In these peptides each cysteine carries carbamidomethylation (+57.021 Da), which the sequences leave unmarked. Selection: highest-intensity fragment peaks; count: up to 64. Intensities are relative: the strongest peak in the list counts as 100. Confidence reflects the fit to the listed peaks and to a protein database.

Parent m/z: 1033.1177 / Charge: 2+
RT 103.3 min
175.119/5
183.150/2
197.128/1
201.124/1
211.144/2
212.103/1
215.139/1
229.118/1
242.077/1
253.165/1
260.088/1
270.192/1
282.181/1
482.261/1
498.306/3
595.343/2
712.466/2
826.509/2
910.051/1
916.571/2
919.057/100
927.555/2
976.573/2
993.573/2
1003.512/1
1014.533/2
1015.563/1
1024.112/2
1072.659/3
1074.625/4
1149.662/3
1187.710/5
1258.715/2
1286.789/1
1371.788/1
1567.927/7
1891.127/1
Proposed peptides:
1. IDLRPVLGEGVPILASFLR 90%
Modifications: none
Formula: C96H161N25O25
Theoretical neutral mass: 2064.2095 Da
Mass error: +5.5 ppm
Cleavages seen: 8 of 18
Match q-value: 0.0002
Protein: Cullin-associated NEDD8-dissociated protein 1 (CAND1, Q86VP6)
Residues: 642-660
Taxon: Homo sapiens
Observed mass: 2064.221 Da
Order not shown by the fragments: L3-R4, P5-V6, G8-E9, G10-V11, P12-L18
Matched peaks:
919.06 y17++
1567.93 y15
175.12 y1
498.31 b4
1072.66 y10
1149.66 b11
1024.11 precursor-H2O++
1258.72 y12
976.57 y18++
916.57 y8
183.15 int(PI-CO)
993.57 b9
211.14 int(PI)
270.19 y2-H2O
1891.13 b18
1371.79 y13
229.12 b2
197.13 int(PV)
201.12 a2
910.05 y17-H2O++

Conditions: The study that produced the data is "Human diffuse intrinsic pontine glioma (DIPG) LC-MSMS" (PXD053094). The biological material was derived from Homo sapiens. Sample conditions: material: anti-Flag immunoprecipitate from whole-cell lysate; extract: Flag affinity pull-down, SDS-PAGE gel bands. The digesting enzyme was trypsin. MS instrument: Q Exactive HF | fragmentation: HCD.